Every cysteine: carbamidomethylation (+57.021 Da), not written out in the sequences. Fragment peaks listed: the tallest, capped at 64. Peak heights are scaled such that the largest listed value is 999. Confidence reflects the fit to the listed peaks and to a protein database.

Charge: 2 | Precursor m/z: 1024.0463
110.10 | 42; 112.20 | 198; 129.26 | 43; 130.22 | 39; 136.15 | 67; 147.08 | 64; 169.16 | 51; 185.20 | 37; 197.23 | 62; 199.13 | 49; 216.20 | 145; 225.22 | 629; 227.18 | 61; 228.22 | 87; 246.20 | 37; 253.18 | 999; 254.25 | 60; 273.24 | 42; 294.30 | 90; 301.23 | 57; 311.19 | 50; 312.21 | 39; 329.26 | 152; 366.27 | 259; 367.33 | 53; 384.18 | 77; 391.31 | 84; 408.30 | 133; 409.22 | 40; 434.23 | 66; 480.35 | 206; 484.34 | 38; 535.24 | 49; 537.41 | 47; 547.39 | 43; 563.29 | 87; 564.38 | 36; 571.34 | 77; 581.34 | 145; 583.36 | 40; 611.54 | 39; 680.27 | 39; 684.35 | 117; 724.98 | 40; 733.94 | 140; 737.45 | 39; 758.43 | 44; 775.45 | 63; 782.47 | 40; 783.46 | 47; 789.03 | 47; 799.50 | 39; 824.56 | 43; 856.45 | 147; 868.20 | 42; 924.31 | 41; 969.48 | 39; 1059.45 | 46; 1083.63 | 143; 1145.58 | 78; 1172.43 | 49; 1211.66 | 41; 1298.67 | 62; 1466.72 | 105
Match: [Delta:H(2)C(2)]-ILINTPASQGGIGDLYNFK (prob. 0.85)
Calculated monoisotopic mass: 2046.0786 Da
Error: -0.3 ppm
Matched intensity: 66%
Cleavages seen: 15 of 18
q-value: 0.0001
Residues the ladder does not order: I1-L2, P6-A7
Peaks accounted for: 147.08 is y1 +K; 294.30 is y2 +F; 408.30 is y3 +N; 571.34 is y4 +Y; 684.35 is y5 +L; 799.50 is y6 +D; 856.45 is y7 +G; 969.48 is y8 +I; 1083.63 is y10 +GG; 1211.66 is y11 +Q; 1298.67 is y12 +S; 1466.72 is y14 +PA; 733.94 is y14++; 253.18 is b2 +[Delta:H(2)C(2)]-IL; 366.27 is b3 +I; 480.35 is b4 +N; 581.34 is b5 +T; 391.31 is y3-NH3; 782.47 is y6-NH3; 563.29 is b5-H2O; 112.20 is a1; 225.22 is a2; 136.15 is immonium Y; 367.33 is b3 isotope; 409.22 is y3 isotope

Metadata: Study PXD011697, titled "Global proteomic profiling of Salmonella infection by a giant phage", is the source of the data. Sample details: organism: Salmonella enterica serovar Typhimurium; material: cells; medium: M9CA medium with glucose. Protease for the digest: trypsin. The data come from Orbitrap Fusion Lumos. Low-resolution MS/MS; allow 0.5 m/z on fragment masses.